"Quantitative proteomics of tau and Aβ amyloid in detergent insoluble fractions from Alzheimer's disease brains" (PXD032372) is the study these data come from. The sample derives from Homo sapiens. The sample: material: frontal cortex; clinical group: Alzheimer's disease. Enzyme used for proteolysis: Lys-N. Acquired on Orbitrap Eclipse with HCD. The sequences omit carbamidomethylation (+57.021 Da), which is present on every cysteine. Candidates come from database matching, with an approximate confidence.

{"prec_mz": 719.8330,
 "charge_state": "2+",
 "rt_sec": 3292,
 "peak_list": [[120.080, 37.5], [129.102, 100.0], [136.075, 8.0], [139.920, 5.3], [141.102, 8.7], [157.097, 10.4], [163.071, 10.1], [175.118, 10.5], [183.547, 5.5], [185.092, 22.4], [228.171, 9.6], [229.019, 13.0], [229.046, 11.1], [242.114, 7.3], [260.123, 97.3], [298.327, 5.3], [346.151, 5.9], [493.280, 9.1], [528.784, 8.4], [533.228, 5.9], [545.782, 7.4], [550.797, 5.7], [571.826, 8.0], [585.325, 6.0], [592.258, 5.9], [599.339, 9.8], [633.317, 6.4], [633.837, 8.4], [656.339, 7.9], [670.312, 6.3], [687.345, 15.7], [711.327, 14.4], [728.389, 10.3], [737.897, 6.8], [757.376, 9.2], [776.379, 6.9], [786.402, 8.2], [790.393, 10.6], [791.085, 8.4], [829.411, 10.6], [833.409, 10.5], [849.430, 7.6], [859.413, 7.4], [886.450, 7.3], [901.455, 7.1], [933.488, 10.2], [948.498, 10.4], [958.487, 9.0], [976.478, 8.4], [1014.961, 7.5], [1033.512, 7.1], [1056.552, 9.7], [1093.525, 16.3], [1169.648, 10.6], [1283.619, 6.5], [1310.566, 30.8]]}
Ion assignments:
m/z 175.118: y1
m/z 687.345: y5
m/z 786.402: y6
m/z 933.488: y7
m/z 1093.525: y8
m/z 1310.566: y10
m/z 346.151: b3
m/z 670.312: y5-NH3
m/z 711.327: p-NH3²⁺
m/z 120.080: Imm-F
m/z 136.075: Imm-Y
Leading candidate: KGCCFVTFYTR (0.99)
Modified residues: only the fixed ones; Chemical formula: C64H95N17O17S2; Calculated monoisotopic mass: 1437.6533 Da; Error: -1.3 ppm; Share of listed intensity explained: 22%; Bonds covered: 6 of 10; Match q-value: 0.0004; Observed mass: 1437.651 Da; Order not shown by the fragments: G2-C3, T7-T10